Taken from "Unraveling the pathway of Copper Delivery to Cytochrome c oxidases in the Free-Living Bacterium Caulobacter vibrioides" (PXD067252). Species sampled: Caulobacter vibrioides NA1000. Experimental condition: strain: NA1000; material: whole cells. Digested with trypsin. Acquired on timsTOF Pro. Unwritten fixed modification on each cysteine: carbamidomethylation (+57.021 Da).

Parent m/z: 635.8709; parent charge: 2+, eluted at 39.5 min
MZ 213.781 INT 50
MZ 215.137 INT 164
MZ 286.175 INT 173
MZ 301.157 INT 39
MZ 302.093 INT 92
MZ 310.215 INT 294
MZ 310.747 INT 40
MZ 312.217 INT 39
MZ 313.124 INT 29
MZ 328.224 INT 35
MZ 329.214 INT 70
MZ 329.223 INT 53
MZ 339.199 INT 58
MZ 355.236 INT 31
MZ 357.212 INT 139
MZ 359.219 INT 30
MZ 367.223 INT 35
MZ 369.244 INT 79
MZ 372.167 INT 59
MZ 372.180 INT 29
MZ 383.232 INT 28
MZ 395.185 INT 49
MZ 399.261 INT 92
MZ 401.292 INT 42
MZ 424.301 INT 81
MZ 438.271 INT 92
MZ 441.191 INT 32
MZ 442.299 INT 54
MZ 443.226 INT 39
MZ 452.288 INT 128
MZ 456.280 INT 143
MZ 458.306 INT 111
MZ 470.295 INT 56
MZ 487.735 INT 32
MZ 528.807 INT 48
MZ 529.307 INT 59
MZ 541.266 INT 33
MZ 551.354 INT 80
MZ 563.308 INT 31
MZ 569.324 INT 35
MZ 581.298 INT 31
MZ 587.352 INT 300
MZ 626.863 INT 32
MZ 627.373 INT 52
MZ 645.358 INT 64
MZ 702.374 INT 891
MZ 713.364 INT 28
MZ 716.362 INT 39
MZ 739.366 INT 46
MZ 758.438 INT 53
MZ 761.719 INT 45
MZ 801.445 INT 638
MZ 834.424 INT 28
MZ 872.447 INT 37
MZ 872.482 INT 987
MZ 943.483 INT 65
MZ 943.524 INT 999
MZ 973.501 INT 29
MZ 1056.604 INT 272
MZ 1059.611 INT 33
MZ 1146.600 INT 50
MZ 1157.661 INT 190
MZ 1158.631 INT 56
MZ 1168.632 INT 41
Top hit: ITIAAVDEGILR
Match probability: 99%
Mods: none | Mass error: -1.6 ppm | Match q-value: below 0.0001 | Protein match: Alpha2 macroglobulin domain-containing extracellular protein (CCNA_03686, A0A0H3CDR9) | Position in protein: 938-949 | Observed mass: 1269.727 Da | Residues whose order the peaks leave open: I10-R12
Fragment assignments:
MZ 213.781 INT 50 "n/a"
MZ 215.137 INT 164 "b_2"
MZ 286.175 INT 173 "internal TIA"
MZ 301.157 INT 39 "n/a"
MZ 302.093 INT 92 "n/a"
MZ 310.215 INT 294 "b_3-H2O"
MZ 310.747 INT 40 "n/a"
MZ 312.217 INT 39 "n/a"
MZ 313.124 INT 29 "n/a"
MZ 328.224 INT 35 "b_3"
MZ 329.214 INT 70 "n/a"
MZ 329.223 INT 53 "n/a"
MZ 339.199 INT 58 "n/a"
MZ 355.236 INT 31 "internal IAAV"
MZ 357.212 INT 139 "internal TIAA"
MZ 359.219 INT 30 "n/a"
MZ 367.223 INT 35 "n/a"
MZ 369.244 INT 79 "n/a"
MZ 372.167 INT 59 "n/a"
MZ 372.180 INT 29 "n/a"
MZ 383.232 INT 28 "n/a"
MZ 395.185 INT 49 "n/a"
MZ 399.261 INT 92 "b_4"
MZ 401.292 INT 42 "y_3"
MZ 424.301 INT 81 "n/a"
MZ 438.271 INT 92 "n/a"
MZ 441.191 INT 32 "n/a"
MZ 442.299 INT 54 "a_5"
MZ 443.226 INT 39 "n/a"
MZ 452.288 INT 128 "b_5-H2O"
MZ 456.280 INT 143 "n/a"
MZ 458.306 INT 111 "y_4"
MZ 470.295 INT 56 "b_5"
MZ 487.735 INT 32 "n/a"
MZ 528.807 INT 48 "y_10 2+"
MZ 529.307 INT 59 "y_10 2+ isotope"
MZ 541.266 INT 33 "n/a"
MZ 551.354 INT 80 "b_6-H2O"
MZ 563.308 INT 31 "n/a"
MZ 569.324 INT 35 "n/a"
MZ 581.298 INT 31 "n/a"
MZ 587.352 INT 300 "y_5"
MZ 626.863 INT 32 "precursor-H2O 2+"
MZ 627.373 INT 52 "n/a"
MZ 645.358 INT 64 "n/a"
MZ 702.374 INT 891 "y_6"
MZ 713.364 INT 28 "n/a"
MZ 716.362 INT 39 "n/a"
MZ 739.366 INT 46 "n/a"
MZ 758.438 INT 53 "n/a"
MZ 761.719 INT 45 "n/a"
MZ 801.445 INT 638 "y_7"
MZ 834.424 INT 28 "n/a"
MZ 872.447 INT 37 "n/a"
MZ 872.482 INT 987 "y_8"
MZ 943.483 INT 65 "n/a"
MZ 943.524 INT 999 "y_9"
MZ 973.501 INT 29 "n/a"
MZ 1056.604 INT 272 "y_10"
MZ 1059.611 INT 33 "n/a"
MZ 1146.600 INT 50 "n/a"
MZ 1157.661 INT 190 "y_11"
MZ 1158.631 INT 56 "n/a"
MZ 1168.632 INT 41 "n/a"